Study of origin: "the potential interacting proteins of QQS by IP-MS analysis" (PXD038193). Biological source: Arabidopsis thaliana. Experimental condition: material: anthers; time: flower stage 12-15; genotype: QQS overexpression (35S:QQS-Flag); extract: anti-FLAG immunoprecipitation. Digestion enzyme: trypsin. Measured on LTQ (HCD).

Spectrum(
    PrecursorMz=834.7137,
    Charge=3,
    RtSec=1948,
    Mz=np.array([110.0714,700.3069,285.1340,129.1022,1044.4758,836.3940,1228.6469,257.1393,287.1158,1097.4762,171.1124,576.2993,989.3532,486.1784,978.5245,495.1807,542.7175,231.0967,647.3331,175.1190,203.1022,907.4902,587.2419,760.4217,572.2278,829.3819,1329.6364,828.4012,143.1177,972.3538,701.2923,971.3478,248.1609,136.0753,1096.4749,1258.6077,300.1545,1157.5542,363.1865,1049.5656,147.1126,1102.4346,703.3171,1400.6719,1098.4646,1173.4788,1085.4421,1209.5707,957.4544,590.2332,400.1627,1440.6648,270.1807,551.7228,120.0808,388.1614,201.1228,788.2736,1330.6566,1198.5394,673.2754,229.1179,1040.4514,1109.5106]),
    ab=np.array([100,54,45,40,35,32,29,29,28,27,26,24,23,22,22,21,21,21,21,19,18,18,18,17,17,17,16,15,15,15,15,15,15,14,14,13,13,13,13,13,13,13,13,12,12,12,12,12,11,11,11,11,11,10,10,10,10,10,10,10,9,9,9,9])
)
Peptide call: HFDGSEDNSLAATLSEKPSQTHM
Confidence: confident, 99%
Chemical formula: C104H160N30O40S; Mass error: +2.6 ppm; Backbone bonds with an ion: 14 of 22; Source protein: Trifunctional UDP-glucose 4,6-dehydratase/UDP-4-keto-6-deoxy-D-glucose 3,5-epimerase/UDP-4-keto-L-rhamnose-reductase RHM1 (RHM1, Q9SYM5); Residues: 347-369; Taxon: Arabidopsis thaliana; Precursor neutral mass: 2501.119 Da; Stretches of unproven order: H1-F2, G4-D7, N8-S9, P18-Q20, H22-M23
Ions assigned: H immonium at 110.0714 | F immonium at 120.0808 | int SL at 201.1228 | a2 at 257.1393 | b2 at 285.1340 | y2 at 287.1158 | y3 at 388.1614 | b3 at 400.1627 | b9-H2O^2+ at 486.1784 | b9^2+ at 495.1807 | b10-H2O^2+ at 542.7175 | b10^2+ at 551.7228 | b11^2+ at 587.2419 | b13^2+ at 673.2754 | y6 at 700.3069 | b7 at 788.2736 | y7 at 828.4012 | y8 at 957.4544 | b9-H2O at 971.3478 | b9-H2O 13C at 972.3538 | b9 at 989.3532 | y9 at 1044.4758 | b10 at 1102.4346 | y21^2+ at 1109.5106 | y10 at 1157.5542 | b11 at 1173.4788 | y11 at 1258.6077 | y12 at 1329.6364 | y13 at 1400.6719